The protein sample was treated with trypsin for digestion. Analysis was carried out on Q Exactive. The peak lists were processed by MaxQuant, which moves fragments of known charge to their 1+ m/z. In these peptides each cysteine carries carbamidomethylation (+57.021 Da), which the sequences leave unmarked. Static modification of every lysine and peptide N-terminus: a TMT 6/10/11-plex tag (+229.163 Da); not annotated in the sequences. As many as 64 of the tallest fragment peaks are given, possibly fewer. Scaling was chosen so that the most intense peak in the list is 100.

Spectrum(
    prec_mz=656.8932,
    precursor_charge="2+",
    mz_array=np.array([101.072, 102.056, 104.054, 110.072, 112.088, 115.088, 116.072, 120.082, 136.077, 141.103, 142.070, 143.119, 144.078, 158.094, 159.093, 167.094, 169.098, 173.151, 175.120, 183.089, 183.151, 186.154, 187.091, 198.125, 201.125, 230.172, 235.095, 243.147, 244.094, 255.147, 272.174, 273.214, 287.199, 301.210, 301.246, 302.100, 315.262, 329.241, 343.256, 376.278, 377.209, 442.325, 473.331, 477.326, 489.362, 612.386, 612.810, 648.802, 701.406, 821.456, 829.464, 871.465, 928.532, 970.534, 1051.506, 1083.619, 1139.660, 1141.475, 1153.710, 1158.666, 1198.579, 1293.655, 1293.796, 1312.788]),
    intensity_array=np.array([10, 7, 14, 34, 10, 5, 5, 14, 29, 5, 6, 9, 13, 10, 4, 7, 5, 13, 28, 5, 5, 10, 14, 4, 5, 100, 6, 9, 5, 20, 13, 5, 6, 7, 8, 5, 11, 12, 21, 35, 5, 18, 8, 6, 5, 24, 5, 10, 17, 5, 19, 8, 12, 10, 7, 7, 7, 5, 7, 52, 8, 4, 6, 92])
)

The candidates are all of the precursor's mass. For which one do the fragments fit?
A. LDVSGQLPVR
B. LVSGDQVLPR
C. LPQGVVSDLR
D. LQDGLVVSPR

Candidate B. Matched fragment ions of the b and y series: 6 for A, 10 for B, 3 for C and 4 for D.

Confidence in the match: near certain
Explained peaks: tag ion = 230.17 | p = 1312.79 | y1 = 175.12 | y5 = 612.39 | b1 = 343.26 | y2-NH3 = 255.15 | b6 = 829.46 | b2 = 442.33 | b5 = 701.41 | y2 = 272.17 | b7 = 928.53 | a1 = 315.26 | y9 = 970.53 | Imm-R-NH3 = 112.09 | Imm-Q = 101.07 | y1-NH3 = 158.09 | y8 = 871.47